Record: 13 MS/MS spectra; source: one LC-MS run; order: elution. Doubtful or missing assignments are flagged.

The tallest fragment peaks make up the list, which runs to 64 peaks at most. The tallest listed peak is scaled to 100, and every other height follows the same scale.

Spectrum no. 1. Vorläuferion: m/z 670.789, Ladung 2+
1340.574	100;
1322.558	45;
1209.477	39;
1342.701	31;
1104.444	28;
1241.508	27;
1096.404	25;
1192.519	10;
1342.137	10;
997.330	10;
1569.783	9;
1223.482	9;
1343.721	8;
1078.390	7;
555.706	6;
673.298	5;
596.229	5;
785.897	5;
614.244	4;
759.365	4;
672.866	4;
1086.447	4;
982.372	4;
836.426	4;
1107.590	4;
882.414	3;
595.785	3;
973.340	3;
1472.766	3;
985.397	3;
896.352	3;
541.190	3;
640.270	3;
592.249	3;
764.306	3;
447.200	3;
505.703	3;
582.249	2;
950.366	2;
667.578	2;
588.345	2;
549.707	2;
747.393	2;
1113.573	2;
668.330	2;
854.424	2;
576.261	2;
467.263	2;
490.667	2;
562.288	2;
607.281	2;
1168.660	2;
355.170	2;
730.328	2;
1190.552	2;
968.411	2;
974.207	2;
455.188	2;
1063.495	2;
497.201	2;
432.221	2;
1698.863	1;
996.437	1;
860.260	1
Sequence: VHTEC[+57.0215]C[+57.0215]HGDLL, 55% / none of these, 45%
Matched peaks: 1340.57 [precursor], 1209.48 [b10], 1104.44 [y9], 1241.51 [y10], 1096.40 [b9], 1223.48 [y10-H2O], 1078.39 [b9-H2O], 596.23 [b10-H2O(2+)], 1086.45 [y9-H2O], 985.40 [y8-H2O]

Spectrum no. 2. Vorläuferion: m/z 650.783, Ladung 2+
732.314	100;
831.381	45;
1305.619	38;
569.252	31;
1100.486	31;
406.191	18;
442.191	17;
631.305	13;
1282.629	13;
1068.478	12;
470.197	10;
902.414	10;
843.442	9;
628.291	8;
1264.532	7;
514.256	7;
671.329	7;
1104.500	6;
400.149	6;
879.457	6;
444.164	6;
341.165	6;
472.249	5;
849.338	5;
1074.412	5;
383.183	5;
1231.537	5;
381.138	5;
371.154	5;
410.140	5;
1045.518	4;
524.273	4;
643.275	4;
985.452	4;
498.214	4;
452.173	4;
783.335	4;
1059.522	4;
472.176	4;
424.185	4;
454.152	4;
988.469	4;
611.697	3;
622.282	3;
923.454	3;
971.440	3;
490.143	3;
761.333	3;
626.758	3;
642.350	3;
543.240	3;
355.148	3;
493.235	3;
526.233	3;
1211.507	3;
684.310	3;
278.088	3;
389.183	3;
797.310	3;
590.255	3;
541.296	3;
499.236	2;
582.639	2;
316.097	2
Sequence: AEDT[-18.0106]AVYYC[+57.0215]AR, 85% / none of these, 15%
Matched peaks: 732.31 [b7], 831.38 [y6], 569.25 [b6], 1100.49 [y9], 406.19 [y3], 442.19 [a5], 470.20 [b5], 902.41 [y7], 381.14 [b4-H2O], 985.45 [y8], 452.17 [b5-H2O], 493.24 [y8(2+)], 1211.51 [y10-H2O]

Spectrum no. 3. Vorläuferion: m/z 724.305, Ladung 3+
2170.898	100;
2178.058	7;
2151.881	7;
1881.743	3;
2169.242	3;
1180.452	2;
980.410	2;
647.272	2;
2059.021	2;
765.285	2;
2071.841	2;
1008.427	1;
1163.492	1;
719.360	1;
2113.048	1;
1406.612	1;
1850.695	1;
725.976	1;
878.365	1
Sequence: [+57.0215]-VHKEC[+57.0215]C[+57.0215]HGDLLEC[+57.0215]ADDR, 10% / VHKEC[+57.0215]C[+57.0215]H[+57.0215]GDLLEC[+57.0215]ADDR, 10% / VH[+57.0215]KEC[+57.0215]C[+57.0215]HGDLLEC[+57.0215]ADDR, 10% / VHK[+57.0215]EC[+57.0215]C[+57.0215]HGDLLEC[+57.0215]ADDR, 5% / none of these, 65%
Matched peaks (best match): 2170.90 [precursor], 1881.74 [b15], 1180.45 [b9], 980.41 [a7], 647.27 [b10(2+)], 765.29 [y6], 1008.43 [b7], 1163.49 [y10], 1406.61 [b11], 878.37 [y7]

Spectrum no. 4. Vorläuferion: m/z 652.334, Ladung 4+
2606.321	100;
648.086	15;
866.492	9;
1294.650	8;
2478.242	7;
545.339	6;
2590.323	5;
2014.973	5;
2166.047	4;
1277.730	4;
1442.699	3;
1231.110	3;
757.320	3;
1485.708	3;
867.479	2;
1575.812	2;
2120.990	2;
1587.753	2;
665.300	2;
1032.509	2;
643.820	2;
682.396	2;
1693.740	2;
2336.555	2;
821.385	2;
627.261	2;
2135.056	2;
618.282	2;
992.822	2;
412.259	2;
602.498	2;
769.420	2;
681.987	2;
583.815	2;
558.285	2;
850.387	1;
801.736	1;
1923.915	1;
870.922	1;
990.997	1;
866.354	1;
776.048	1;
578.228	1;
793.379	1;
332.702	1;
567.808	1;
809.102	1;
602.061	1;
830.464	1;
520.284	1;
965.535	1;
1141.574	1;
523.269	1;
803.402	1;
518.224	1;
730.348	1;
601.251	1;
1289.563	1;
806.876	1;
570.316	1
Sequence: K[+57.0215]PVDEYKDC[+57.0215]HLAQVPSHTVVAR, 20% / KPVD[+57.0215]EYKDC[+57.0215]HLAQVPSHTVVAR, 15% / KPVDE[+57.0215]YKDC[+57.0215]HLAQVPSHTVVAR, 10% / [+57.0215]-KPVDEYKDC[+57.0215]HLAQVPSHTVVAR, 10% / none of these, 45%
Matched peaks (best match): 2606.32 [precursor], 648.09 [precursor-NH3(4+)], 866.49 [y8], 545.34 [y5], 1277.73 [y12], 1442.70 [b11], 665.30 [b10(2+)], 1032.51 [b8], 682.40 [y6], 821.39 [b13(2+)], 769.42 [y7], 870.92 [b14(2+)], 991.00 [y17(2+)], 332.70 [y6-H2O(2+)], 965.54 [y9]

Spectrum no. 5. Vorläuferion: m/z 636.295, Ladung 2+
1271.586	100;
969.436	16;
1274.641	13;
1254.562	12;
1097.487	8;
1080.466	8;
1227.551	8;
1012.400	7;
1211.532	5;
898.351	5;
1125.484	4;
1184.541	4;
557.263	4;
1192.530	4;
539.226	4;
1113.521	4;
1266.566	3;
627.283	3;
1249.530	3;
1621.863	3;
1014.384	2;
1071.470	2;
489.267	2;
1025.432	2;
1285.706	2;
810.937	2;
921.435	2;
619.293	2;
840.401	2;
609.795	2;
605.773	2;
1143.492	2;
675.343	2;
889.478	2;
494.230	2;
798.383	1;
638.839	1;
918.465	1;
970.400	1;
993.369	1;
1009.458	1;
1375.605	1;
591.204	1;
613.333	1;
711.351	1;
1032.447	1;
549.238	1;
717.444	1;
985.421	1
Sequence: SASDLTWDNLK with a sodium ion in place of a proton (+21.982 Da); the site is not settled, 40% / none of these, 60%
Matched peaks: 1271.59 [precursor], 1097.49 [a10], 1012.40 [b9], 898.35 [b8], 1125.48 [b10], 557.26 [y9(2+)], 1113.52 [y9], 489.27 [y4], 675.34 [y5], 889.48 [y7], 1009.46 [y8-NH3]

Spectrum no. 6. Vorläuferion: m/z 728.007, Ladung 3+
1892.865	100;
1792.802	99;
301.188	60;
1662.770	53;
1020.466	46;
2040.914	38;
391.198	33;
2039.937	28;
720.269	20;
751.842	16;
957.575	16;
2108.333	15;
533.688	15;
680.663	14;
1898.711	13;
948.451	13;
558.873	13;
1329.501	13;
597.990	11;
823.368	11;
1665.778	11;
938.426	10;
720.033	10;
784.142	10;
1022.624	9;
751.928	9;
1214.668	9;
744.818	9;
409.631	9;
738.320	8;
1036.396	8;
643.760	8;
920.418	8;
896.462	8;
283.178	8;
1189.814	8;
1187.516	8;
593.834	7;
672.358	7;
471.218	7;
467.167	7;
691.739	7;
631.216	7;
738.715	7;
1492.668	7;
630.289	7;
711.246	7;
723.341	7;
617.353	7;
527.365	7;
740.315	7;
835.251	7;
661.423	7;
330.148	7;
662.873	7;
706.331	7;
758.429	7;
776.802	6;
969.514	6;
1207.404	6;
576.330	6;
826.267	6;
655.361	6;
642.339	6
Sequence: none found

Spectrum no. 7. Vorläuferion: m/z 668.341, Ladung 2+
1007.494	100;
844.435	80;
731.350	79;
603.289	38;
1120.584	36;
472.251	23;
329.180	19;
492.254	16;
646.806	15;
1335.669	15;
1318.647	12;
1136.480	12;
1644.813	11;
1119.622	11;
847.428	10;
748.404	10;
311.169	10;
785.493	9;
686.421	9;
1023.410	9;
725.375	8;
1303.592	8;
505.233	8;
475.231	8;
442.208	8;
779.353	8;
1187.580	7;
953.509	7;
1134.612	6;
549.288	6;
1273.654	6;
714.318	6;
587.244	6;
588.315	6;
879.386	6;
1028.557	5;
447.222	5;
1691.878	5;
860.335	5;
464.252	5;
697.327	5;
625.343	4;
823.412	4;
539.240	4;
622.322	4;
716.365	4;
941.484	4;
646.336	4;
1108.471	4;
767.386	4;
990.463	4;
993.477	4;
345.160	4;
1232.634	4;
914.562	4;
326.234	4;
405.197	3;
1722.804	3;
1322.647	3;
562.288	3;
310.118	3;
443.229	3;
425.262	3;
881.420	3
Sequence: NTLYLQMN[-17.0265]SLR, 70% / none of these, 30%
Matched peaks: 1007.49 [y8], 844.44 [y7], 731.35 [y6], 603.29 [y5], 1120.58 [y9], 472.25 [y4], 329.18 [b3], 492.25 [b4], 1335.67 [precursor], 311.17 [b3-H2O], 714.32 [y6-NH3], 464.25 [a4], 716.37 [b6-NH3], 990.46 [y8-NH3]

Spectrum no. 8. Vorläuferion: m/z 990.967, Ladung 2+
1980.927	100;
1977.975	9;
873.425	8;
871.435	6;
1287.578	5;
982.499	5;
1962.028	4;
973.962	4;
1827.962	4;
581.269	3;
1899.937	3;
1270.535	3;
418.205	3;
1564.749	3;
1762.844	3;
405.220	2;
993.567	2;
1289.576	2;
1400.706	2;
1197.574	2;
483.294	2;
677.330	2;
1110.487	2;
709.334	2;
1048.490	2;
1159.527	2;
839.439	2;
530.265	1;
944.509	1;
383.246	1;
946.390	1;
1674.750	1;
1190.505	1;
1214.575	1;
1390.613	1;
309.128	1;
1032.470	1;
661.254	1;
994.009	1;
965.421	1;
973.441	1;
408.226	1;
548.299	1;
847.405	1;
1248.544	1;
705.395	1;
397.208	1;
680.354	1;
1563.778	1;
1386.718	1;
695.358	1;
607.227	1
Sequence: AFAQYLQQC[+57.0215]PFEDHVK, 90%
Taxon: Homo sapiens
Matched peaks: 1980.93 [precursor], 871.44 [y7], 1287.58 [y10], 581.27 [b5], 1270.54 [y10-NH3], 418.21 [b4], 1762.84 [y14], 677.33 [b6-NH3], 1110.49 [b9], 1159.53 [y9], 383.25 [y3], 1674.75 [y13-NH3]

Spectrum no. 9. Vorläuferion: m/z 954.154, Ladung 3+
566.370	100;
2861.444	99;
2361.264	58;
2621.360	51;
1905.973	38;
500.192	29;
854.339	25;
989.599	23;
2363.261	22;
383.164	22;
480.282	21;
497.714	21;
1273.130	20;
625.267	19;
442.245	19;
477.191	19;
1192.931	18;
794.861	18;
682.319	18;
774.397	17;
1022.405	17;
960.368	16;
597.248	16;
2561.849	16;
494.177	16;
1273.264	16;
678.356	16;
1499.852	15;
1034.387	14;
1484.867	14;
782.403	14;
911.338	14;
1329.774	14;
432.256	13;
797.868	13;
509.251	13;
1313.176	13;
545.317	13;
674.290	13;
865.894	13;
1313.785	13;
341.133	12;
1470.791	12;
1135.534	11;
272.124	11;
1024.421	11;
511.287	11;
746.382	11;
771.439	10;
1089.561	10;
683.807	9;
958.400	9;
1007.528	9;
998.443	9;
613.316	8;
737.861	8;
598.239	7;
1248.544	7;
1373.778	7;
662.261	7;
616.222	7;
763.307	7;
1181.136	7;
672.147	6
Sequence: THTC[+57.0215]PPC[+57.0215]PAPELLGGP[+15.9949]SVFLFPPKPK, 35% / none of these, 65%
Matched peaks: 566.37 [y5], 2361.26 [y22], 500.19 [b4], 854.34 [b7], 794.86 [b15(2+)], 1022.41 [b9], 597.25 [b5], 1499.85 [y14], 1329.77 [y12], 1181.14 [y22(2+)]

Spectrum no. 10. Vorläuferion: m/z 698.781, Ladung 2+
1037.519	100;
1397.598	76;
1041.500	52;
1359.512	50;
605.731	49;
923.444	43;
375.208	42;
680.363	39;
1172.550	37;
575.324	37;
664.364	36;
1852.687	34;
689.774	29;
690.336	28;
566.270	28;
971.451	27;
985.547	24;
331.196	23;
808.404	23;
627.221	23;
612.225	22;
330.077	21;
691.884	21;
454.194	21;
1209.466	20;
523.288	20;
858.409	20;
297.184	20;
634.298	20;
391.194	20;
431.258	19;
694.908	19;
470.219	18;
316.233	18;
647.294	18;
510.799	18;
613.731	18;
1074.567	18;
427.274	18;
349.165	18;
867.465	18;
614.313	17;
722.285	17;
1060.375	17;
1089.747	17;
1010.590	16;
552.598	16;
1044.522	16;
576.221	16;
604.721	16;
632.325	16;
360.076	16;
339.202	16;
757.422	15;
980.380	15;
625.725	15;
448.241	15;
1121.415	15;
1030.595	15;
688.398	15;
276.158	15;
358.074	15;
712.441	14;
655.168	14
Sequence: unassigned

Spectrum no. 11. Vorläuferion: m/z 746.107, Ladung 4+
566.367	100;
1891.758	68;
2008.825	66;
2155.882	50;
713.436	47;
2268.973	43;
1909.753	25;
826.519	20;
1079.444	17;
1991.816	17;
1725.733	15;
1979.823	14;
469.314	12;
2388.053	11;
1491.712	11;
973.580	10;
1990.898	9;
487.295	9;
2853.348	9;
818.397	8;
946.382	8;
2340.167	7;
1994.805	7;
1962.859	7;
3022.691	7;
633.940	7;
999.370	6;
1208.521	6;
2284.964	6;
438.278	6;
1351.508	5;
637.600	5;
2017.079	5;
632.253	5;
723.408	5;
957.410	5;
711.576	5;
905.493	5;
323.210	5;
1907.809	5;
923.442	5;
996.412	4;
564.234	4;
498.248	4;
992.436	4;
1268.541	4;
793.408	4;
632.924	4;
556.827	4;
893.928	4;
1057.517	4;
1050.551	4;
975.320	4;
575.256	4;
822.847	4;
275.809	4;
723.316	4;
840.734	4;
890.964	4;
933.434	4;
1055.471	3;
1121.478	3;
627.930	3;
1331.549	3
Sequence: YGPPC[+57.0215]PSC[+57.0215]PAPEFLGGPSVFLFPPKPK, carrying a potassium ion in place of a proton (+37.956 Da) at an undetermined site, 40% / none of these, 60%
Matched peaks: 566.37 [y5], 1891.76 [b18-H2O], 2008.83 [b19], 2155.88 [b20], 713.44 [y6], 2268.97 [b21], 1909.75 [b18], 826.52 [y7], 469.31 [y4], 973.58 [y8], 487.30 [y8(2+)], 1351.51 [b12], 890.96 [y16-NH3(2+)]

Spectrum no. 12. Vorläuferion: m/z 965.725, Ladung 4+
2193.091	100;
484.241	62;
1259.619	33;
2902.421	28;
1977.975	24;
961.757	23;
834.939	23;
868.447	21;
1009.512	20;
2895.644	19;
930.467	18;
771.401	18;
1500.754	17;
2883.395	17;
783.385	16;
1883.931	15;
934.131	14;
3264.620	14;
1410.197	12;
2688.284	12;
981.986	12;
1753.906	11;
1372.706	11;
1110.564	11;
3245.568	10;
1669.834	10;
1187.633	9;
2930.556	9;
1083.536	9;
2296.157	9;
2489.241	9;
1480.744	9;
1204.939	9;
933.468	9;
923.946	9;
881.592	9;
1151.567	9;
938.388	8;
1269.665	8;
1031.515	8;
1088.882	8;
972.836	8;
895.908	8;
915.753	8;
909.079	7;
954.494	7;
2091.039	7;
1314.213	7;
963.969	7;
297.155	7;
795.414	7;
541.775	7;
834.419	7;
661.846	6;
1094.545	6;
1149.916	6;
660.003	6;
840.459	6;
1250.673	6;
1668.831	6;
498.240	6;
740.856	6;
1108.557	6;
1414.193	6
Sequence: unassigned

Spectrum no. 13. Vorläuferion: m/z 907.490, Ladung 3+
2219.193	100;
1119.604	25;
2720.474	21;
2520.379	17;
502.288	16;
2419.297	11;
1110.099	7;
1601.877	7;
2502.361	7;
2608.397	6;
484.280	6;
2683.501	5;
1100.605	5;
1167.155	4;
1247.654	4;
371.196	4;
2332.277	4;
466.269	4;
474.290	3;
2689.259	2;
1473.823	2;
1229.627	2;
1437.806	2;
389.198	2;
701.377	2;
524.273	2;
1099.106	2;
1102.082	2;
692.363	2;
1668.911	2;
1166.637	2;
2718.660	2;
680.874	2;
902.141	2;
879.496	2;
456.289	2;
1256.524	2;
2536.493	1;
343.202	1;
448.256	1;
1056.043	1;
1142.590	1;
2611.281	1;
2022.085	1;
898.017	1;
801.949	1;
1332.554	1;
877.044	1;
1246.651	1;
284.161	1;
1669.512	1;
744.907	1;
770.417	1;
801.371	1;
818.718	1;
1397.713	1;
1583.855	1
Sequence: ISTSLPVLDLIDAIQPGSINYDLLK with a sodium ion in place of a proton (+21.982 Da); the site is not settled, 40% / none of these, 60%
Matched peaks: 2219.19 [y20], 1119.60 [y10], 2720.47 [precursor], 2520.38 [y23], 502.29 [b5], 2419.30 [y22], 1110.10 [y20(2+)], 1601.88 [b15], 2502.36 [y23-H2O], 484.28 [b5-H2O], 1247.65 [y11], 371.20 [b4-H2O], 2332.28 [y21], 474.29 [a5], 1473.82 [b14], 389.20 [b4], 1166.64 [y21(2+)], 680.87 [y12(2+)], 284.16 [b3-H2O], 1583.86 [b15-H2O]

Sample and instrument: The specimen is from Homo sapiens. The peptides come from proteins digested with trypsin. MS used: maXis.